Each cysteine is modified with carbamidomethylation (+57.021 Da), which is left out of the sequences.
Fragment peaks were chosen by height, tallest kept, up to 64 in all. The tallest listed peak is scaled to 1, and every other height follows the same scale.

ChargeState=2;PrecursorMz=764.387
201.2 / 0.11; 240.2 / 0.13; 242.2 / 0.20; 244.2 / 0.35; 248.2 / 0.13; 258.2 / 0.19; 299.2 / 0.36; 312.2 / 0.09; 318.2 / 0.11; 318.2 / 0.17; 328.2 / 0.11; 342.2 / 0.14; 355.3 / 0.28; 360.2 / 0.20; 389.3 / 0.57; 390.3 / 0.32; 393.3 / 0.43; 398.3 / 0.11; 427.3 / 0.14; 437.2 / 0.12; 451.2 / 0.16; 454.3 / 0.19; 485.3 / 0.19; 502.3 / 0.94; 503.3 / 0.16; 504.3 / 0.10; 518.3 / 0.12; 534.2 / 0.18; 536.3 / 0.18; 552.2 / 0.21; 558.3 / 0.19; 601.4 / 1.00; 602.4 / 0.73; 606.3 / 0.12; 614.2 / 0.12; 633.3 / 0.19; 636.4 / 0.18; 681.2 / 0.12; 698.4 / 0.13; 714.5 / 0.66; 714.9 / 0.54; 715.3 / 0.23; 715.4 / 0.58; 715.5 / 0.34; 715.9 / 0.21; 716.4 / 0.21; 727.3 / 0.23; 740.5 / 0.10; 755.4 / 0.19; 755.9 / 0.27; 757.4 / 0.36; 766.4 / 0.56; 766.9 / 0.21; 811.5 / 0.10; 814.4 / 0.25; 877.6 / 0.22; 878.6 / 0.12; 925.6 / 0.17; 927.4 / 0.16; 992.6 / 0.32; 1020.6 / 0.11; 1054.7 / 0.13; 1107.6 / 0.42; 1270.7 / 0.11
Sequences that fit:
  VTGYDDYIVLANGK	0.99
Modifications: none; Elemental formula: C69H106N16O23; Monoisotopic mass: 1526.7617 Da; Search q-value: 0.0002; Protein's organism: Saccharomyces cerevisiae
Fragment annotation:
201.2 / 0.11 "b2"; 240.2 / 0.13 "b3-18"; 242.2 / 0.20 "n/a"; 244.2 / 0.35 "n/a"; 248.2 / 0.13 "n/a"; 258.2 / 0.19 "b3"; 299.2 / 0.36 "n/a"; 312.2 / 0.09 "n/a"; 318.2 / 0.11 "n/a"; 318.2 / 0.17 "y3"; 328.2 / 0.11 "n/a"; 342.2 / 0.14 "n/a"; 355.3 / 0.28 "n/a"; 360.2 / 0.20 "n/a"; 389.3 / 0.57 "y4"; 390.3 / 0.32 "n/a"; 393.3 / 0.43 "a4"; 398.3 / 0.11 "n/a"; 427.3 / 0.14 "n/a"; 437.2 / 0.12 "n/a"; 451.2 / 0.16 "n/a"; 454.3 / 0.19 "n/a"; 485.3 / 0.19 "y5-17"; 502.3 / 0.94 "y5"; 503.3 / 0.16 "y5 13C"; 504.3 / 0.10 "n/a"; 518.3 / 0.12 "b5-18"; 534.2 / 0.18 "n/a"; 536.3 / 0.18 "b5"; 552.2 / 0.21 "n/a"; 558.3 / 0.19 "n/a"; 601.4 / 1.00 "y6"; 602.4 / 0.73 "n/a"; 606.3 / 0.12 "n/a"; 614.2 / 0.12 "n/a"; 633.3 / 0.19 "b6-18"; 636.4 / 0.18 "n/a"; 681.2 / 0.12 "n/a"; 698.4 / 0.13 "n/a"; 714.5 / 0.66 "y7"; 714.9 / 0.54 "y13^2+"; 715.3 / 0.23 "n/a"; 715.4 / 0.58 "n/a"; 715.5 / 0.34 "n/a"; 715.9 / 0.21 "n/a"; 716.4 / 0.21 "n/a"; 727.3 / 0.23 "n/a"; 740.5 / 0.10 "n/a"; 755.4 / 0.19 "parent-18^2+"; 755.9 / 0.27 "n/a"; 757.4 / 0.36 "n/a"; 766.4 / 0.56 "n/a"; 766.9 / 0.21 "n/a"; 811.5 / 0.10 "n/a"; 814.4 / 0.25 "b7"; 877.6 / 0.22 "y8"; 878.6 / 0.12 "y8 13C"; 925.6 / 0.17 "n/a"; 927.4 / 0.16 "b8"; 992.6 / 0.32 "y9"; 1020.6 / 0.11 "n/a"; 1054.7 / 0.13 "n/a"; 1107.6 / 0.42 "y10"; 1270.7 / 0.11 "y11"

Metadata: Species sampled: Saccharomyces cerevisiae. Sample details: strain: BY4741; material: isolated vacuoles; genotype: wild type; time: stationary phase. The sample was digested using trypsin. Fragment tolerance: 0.5 m/z.